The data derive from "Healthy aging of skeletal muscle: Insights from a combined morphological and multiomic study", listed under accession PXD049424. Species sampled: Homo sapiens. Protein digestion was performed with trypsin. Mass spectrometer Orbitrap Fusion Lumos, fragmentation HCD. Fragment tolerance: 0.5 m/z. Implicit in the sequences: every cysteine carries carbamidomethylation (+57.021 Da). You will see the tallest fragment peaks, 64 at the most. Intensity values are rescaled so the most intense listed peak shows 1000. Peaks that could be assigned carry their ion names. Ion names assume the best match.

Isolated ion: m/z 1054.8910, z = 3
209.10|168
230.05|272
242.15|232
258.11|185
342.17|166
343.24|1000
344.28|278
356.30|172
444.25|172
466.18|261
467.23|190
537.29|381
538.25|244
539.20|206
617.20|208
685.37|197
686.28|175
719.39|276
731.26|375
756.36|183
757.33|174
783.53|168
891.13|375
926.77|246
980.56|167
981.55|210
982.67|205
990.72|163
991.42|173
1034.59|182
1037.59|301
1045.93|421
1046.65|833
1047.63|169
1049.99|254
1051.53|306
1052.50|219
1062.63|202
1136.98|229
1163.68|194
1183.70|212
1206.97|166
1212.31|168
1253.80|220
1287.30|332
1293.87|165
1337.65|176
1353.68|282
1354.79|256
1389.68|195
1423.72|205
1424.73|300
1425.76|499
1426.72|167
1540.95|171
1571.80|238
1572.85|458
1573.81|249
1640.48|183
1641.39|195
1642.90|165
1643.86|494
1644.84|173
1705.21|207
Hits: unidentified
Precursor neutral mass: 3161.651 Da